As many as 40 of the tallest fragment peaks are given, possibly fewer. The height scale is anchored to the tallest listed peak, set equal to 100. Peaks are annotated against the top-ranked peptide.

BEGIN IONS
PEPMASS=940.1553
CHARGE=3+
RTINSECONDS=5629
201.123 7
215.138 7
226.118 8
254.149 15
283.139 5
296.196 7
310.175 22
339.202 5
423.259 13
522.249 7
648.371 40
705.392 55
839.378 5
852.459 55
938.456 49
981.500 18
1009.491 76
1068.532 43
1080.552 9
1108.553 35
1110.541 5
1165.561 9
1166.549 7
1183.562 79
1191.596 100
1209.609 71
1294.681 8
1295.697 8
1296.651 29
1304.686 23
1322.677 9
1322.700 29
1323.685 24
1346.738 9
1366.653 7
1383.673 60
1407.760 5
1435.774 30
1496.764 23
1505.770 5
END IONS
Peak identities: 310.18 is y2 | 423.26 is y3 | 648.37 is y5 | 705.39 is y6 | 852.46 is y7 | 981.50 is y8 | 1068.53 is y9 | 1183.56 is y10 | 1296.65 is y11 | 1383.67 is y12 | 1496.76 is y13 | 522.25 is b4 | 839.38 is b7 | 938.46 is b8 | 1009.49 is b9 | 1108.55 is b10 | 1209.61 is b11 | 1322.70 is b12 | 1435.77 is b13 | 1165.56 is y10-H2O | 1366.65 is y12-NH3 | 1191.60 is b11-H2O | 1304.69 is b12-H2O | 1505.77 is b14-NH3 | 201.12 is internal VT | 215.14 is internal TL | 226.12 is internal PQ | 283.14 is internal GPQ | 339.20 is internal PQL
Candidates, best first:
#1 AYMRPYGVAVTLISLDSEFGPQLYK (prob. 0.99)
Formula: C131H200N30O37S | Precursor mass error: +1.0 ppm | Intensity explained: 89% | Bond coverage: 17 of 24 | From protein: Proteasome alpha-type subunits domain-containing protein (SMACR_05500, A0A8S9A1W0) | Location: 127-151 | Precursor neutral mass: 2817.444 Da | Residues whose order the peaks leave open: A1-R4, P5-G7, P21-Q22, Y24-K25

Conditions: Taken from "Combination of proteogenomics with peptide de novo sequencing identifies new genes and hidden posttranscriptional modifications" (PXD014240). Organism: Sordaria macrospora. The sample: strain: R19027 (wild type); genotype: wild type; genome: PRJNA391581; material: mycelium; time: 7 days; medium: BMM liquid medium; method: trypsin digestion, pH 8. The protease here was trypsin.